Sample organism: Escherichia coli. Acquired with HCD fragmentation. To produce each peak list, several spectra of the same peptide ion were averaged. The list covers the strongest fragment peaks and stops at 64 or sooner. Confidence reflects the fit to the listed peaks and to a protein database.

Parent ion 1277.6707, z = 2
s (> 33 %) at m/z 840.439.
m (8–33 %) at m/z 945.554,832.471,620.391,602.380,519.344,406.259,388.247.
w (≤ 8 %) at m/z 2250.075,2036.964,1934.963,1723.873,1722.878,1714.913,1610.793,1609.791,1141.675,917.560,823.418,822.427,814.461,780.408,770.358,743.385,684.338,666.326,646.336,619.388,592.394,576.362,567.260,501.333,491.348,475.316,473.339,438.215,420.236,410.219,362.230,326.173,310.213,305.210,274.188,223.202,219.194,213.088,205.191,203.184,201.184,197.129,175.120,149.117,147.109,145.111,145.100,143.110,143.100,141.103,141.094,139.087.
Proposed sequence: (+304.21)-TLTPDIPVLSEEDPPGWEVR
Confidence in the match: 99%
Matched intensity: 81%; Stretches of unproven order: P4-D5, P7-V8, L9-D13, G16-E18
Assigned peaks: 840.44 y7, 620.39 b3, 832.47 b5, 406.26 b1, 519.34 b2, 602.38 b3-H2O, 945.55 b6, 823.42 y7-NH3, 274.19 y2, 1714.91 b13, 822.43 y7-H2O, 1610.79 y14 13C, 501.33 b2-H2O, 1934.96 y17, 175.12 y1, 1609.79 y14, 491.35 a2, 646.34 y5, 1723.87 y15 13C, 592.39 a3, 305.21 whole tag, 567.26 int(PPGWE), 1722.88 y15, 1141.68 b8, 743.39 y6, 917.56 a6, 814.46 b5-H2O, 326.17 int(PDI), 213.09 int(PD), 197.13 int(PV), 666.33 int(PPGWEV), 310.21 int(IPV), 438.22 int(PPGW)